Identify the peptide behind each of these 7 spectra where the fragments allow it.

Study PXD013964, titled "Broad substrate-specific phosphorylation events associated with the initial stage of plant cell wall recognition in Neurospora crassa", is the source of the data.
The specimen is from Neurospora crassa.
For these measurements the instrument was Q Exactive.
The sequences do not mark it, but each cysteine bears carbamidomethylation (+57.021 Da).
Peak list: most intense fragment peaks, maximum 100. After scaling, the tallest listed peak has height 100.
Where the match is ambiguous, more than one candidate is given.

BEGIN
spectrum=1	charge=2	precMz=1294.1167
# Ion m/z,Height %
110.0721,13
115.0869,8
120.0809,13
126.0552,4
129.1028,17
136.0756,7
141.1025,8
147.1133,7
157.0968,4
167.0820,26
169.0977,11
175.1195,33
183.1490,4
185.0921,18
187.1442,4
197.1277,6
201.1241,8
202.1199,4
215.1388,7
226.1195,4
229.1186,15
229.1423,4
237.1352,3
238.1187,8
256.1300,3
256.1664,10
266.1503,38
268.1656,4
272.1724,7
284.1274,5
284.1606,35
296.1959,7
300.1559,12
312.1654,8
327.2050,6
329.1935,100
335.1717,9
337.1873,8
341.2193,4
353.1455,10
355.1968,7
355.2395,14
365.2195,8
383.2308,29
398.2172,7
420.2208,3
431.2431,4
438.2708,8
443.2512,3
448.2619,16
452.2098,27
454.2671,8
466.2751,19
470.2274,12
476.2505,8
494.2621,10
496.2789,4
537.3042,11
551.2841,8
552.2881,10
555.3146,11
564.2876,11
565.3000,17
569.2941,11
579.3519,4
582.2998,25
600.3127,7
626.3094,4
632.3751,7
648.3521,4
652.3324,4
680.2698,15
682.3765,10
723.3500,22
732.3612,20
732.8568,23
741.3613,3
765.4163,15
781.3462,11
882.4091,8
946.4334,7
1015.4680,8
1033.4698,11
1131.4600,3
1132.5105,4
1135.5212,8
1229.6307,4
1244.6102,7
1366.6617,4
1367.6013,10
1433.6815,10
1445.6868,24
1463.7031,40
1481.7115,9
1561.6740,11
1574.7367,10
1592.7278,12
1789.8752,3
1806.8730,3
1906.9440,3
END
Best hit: not identified
Measured neutral mass: 2586.219 Da

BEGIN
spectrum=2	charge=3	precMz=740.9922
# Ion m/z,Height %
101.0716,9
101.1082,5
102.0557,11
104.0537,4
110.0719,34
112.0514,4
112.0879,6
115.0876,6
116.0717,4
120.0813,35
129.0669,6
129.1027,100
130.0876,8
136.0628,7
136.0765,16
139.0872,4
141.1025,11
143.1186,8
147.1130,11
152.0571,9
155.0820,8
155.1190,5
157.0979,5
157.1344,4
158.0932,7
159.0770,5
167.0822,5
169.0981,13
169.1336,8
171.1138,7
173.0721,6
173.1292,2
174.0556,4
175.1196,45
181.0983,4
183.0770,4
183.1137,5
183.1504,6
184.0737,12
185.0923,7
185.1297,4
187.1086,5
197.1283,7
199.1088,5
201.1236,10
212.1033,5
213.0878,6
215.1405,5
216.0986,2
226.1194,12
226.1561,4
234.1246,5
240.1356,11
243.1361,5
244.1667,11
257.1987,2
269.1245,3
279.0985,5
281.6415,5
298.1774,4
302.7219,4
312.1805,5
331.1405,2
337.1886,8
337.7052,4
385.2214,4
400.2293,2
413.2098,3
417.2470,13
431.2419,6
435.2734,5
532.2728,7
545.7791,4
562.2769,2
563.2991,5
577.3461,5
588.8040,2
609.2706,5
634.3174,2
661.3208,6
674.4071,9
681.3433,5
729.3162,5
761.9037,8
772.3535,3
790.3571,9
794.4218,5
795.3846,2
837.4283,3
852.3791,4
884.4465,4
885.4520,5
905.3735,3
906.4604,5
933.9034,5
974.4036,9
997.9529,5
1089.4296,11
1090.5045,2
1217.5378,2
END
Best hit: KKYDIEEKDS(+79.97)DEEDLER 99%
Calculated mass: 2219.9471 Da
Measured neutral mass: 2219.955 Da
Peak labels: y1+ (175.1196), y3+ (417.2470), y4+ (532.2728), y5+ (661.3208), y6+ (790.3571), b2+ (257.1987), b2++ (129.1027), b7+ (906.4604), y1-NH3+ (158.0932), y6-H2O+ (772.3535), y8-H3PO4+ (974.4036), y9-H3PO4+ (1089.4296), y10-H3PO4+ (1217.5378), y10-H3PO4++ (609.2706), y14-H3PO4++ (852.3791), y15-H3PO4++ (933.9034), y16-H3PO4++ (997.9529), a1+ (101.1082), immonium E (102.0557), immonium R-NH3 (112.0879), immonium Y (136.0765)

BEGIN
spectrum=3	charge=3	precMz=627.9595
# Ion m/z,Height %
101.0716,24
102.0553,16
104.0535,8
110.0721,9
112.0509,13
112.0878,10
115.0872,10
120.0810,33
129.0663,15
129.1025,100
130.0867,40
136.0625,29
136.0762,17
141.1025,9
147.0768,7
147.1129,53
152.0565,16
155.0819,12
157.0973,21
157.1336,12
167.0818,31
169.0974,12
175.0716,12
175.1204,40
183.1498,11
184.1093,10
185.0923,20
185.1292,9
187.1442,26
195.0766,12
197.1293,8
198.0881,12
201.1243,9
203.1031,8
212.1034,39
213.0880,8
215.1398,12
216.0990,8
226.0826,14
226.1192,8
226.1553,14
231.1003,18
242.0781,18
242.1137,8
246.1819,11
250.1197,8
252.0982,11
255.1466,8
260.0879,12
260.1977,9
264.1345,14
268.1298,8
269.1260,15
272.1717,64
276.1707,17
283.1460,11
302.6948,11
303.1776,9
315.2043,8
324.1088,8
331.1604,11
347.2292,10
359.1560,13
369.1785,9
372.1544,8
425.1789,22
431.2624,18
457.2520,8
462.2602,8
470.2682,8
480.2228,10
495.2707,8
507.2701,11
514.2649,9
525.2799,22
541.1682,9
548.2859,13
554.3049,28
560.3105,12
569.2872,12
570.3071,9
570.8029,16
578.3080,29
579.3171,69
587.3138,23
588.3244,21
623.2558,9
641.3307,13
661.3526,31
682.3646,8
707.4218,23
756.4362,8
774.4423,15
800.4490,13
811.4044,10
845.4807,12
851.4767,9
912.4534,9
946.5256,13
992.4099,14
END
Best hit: unassigned
Measured neutral mass: 1880.857 Da

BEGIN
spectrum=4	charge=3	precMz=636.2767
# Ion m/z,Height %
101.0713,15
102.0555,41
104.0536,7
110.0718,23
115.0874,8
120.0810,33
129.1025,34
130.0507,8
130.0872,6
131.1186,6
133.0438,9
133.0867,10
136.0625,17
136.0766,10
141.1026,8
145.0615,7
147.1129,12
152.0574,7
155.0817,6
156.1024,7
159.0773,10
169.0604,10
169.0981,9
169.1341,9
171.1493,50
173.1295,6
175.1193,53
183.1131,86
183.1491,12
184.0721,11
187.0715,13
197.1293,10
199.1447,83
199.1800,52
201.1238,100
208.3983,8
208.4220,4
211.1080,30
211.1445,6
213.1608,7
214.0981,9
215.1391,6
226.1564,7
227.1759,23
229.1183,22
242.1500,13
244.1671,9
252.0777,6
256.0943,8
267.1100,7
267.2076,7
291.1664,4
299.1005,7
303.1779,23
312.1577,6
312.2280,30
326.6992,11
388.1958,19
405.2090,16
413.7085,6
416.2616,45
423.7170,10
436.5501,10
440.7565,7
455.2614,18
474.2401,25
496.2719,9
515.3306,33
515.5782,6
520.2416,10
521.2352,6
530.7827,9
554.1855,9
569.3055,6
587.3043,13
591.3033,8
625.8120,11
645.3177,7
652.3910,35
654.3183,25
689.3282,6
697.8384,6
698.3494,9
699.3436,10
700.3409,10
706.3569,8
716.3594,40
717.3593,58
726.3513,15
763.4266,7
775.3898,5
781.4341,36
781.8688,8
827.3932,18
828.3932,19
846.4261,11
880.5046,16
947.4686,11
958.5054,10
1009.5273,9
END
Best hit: EVEGSGS(+79.97)GDEVEHVLQR 95%
Calculated mass: 1905.8106 Da
Measured neutral mass: 1905.808 Da
Peak labels: y1+ (175.1193), y2+ (303.1779), y3+ (416.2616), y4+ (515.3306), y5+ (652.3910), y5++ (326.6992), y6+ (781.4341), y7+ (880.5046), y7++ (440.7565), y10++ (591.3033), b2+ (229.1183), y6-H2O+ (763.4266), y8-H2O++ (496.2719), y11-H3PO4++ (625.8120), y12-H3PO4++ (654.3183), y13-H3PO4++ (697.8384), y14-H3PO4++ (726.3513), b2-H2O+ (211.1080), a1+ (102.0555), a2+ (201.1238), immonium Q (101.0713), immonium H (110.0718), y13-H3PO4++ M+1 (698.3494)

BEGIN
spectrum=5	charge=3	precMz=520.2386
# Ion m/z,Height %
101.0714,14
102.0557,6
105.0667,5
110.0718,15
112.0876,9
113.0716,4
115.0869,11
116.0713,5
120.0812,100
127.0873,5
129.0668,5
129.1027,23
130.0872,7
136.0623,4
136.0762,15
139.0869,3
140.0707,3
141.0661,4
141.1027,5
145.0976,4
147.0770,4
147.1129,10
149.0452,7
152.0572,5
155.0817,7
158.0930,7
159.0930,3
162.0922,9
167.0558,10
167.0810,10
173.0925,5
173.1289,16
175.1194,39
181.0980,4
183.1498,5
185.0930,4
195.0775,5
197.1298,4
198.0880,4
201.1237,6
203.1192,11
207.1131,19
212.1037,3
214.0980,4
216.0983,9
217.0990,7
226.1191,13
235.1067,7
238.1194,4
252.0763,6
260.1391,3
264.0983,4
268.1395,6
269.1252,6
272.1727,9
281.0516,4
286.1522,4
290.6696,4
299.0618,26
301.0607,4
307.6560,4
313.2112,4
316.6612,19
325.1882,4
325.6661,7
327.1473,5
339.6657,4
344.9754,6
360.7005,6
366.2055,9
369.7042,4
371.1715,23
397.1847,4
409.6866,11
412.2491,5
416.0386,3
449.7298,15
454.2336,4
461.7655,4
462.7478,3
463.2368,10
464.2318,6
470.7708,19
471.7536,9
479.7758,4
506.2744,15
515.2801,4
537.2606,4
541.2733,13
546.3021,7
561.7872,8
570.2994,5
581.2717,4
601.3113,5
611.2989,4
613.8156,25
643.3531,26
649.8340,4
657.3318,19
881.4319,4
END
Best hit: FSSQLSNRPS(+79.97)AER 90% or FSSQLS(+79.97)NRPSAER 10%
Same sequence; the site is what is uncertain.
Calculated mass: 1557.6937 Da
Measured neutral mass: 1557.694 Da
Peak labels, assuming the first: y1+ (175.1194), b2+ (235.1067), y1-NH3+ (158.0930), y2-H2O+ (286.1522), y5-H3PO4+ (541.2733), y8-H3PO4++ (449.7298), y9-H3PO4++ (506.2744), y10-H3PO4++ (570.2994), y11-H3PO4++ (613.8156), y12-H3PO4++ (657.3318), b2-H2O+ (217.0990), a2+ (207.1131), immonium Q (101.0714), immonium E (102.0557), immonium R-NH3 (112.0876), immonium F (120.0812)

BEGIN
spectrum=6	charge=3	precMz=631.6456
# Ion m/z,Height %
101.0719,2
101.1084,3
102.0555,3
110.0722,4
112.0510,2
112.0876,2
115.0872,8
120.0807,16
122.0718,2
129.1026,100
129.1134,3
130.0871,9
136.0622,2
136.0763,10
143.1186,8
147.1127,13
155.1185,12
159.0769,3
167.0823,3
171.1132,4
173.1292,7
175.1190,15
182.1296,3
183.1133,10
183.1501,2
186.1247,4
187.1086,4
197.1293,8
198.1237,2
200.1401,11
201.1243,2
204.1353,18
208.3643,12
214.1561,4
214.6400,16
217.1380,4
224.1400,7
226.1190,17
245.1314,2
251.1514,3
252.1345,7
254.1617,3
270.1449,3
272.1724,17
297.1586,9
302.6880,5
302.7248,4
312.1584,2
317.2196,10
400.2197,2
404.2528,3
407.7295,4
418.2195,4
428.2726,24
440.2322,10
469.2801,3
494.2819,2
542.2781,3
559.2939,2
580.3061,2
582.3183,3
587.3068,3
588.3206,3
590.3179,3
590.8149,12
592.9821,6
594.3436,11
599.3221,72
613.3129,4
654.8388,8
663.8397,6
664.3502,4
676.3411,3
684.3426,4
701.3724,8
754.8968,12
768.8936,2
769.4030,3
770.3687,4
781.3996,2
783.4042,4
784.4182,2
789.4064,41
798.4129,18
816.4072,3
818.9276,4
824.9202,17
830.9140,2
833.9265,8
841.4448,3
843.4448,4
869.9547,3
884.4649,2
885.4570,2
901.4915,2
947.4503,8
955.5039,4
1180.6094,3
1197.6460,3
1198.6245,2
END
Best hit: KASS(+79.97)LEPQASLASDRPR 85% or KAS(+79.97)SLEPQASLASDRPR 10%
Same sequence; the site is what is uncertain.
Calculated mass: 1891.9153 Da
Measured neutral mass: 1891.915 Da
Peak labels, assuming the first: y1+ (175.1190), y2+ (272.1724), y3+ (428.2726), y3++ (214.6400), y6+ (701.3724), y7++ (407.7295), y8+ (901.4915), y11+ (1197.6460), y11++ (599.3221), y12++ (663.8397), b2+ (200.1401), y2-H2O+ (254.1617), y5-NH3+ (613.3129), y6-NH3+ (684.3426), y8-NH3+ (884.4649), y9-NH3+ (955.5039), y10-NH3++ (542.2781), y11-NH3+ (1180.6094), y11-H2O++ (590.3179), y11-NH3++ (590.8149), y12-H2O++ (654.8388), y14-H3PO4++ (754.8968), y15-H3PO4++ (798.4129), y16-H3PO4++ (833.9265), b2-H2O+ (182.1296), b2-NH3+ (183.1133), b3-NH3+ (270.1449), b5-H3PO4+ (469.2801), a1+ (101.1084), int. PQA (297.1586), int. QASL (400.2197), immonium Q (101.0719), immonium E (102.0555), immonium R-NH3 (112.0876), immonium R (129.1134), y12++ M+1 (664.3502), y8-NH3+ M+1 (885.4570)

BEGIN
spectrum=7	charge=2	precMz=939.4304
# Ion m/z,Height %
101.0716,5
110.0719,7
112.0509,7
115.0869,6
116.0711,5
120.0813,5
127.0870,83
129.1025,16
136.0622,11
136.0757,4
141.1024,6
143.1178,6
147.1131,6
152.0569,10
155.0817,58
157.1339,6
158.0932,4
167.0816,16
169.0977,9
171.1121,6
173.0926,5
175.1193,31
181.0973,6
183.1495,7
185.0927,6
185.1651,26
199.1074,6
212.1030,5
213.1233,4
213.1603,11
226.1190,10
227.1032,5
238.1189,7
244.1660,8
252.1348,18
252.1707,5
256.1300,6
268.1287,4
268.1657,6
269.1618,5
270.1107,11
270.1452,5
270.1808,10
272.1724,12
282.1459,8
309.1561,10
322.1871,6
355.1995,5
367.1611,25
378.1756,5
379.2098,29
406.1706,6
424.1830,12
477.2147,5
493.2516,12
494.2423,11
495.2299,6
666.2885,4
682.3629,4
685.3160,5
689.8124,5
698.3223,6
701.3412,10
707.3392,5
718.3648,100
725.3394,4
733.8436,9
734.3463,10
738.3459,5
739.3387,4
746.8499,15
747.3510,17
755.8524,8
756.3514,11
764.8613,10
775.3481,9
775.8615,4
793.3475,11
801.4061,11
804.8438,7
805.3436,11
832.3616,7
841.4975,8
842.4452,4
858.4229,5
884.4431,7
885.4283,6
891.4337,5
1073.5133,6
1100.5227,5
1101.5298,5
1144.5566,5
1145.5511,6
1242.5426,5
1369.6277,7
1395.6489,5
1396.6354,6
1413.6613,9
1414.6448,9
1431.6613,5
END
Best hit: LVGPPGDAGNTT(+79.97)PQNGFR 95% or LVGPPGDAGNT(+79.97)TPQNGFR 5%
Same sequence; the site is what is uncertain.
Calculated mass: 1876.8469 Da
Measured neutral mass: 1876.846 Da
Peak labels, assuming the first: y1+ (175.1193), y2+ (322.1871), y3+ (379.2098), y4+ (493.2516), y6+ (718.3648), y11+ (1242.5426), y15++ (804.8438), b2+ (213.1603), b3+ (270.1808), y1-NH3+ (158.0932), y6-NH3+ (701.3412), y7-H3PO4+ (801.4061), y10-H3PO4+ (1073.5133), y11-H3PO4+ (1144.5566), y14-H3PO4+ (1413.6613), y14-H3PO4++ (707.3392), y15-H3PO4++ (755.8524), b3-H2O+ (252.1707), a2+ (185.1651), int. GPP (252.1348), int. PGD (270.1107), int. GPPG (309.1561), int. PPGD (367.1611), immonium Q (101.0716), immonium F (120.0813), y15-H3PO4++ M+1 (756.3514), y15++ M+1 (805.3436), y11-H3PO4+ M+1 (1145.5511), y14-H3PO4+ M+1 (1414.6448)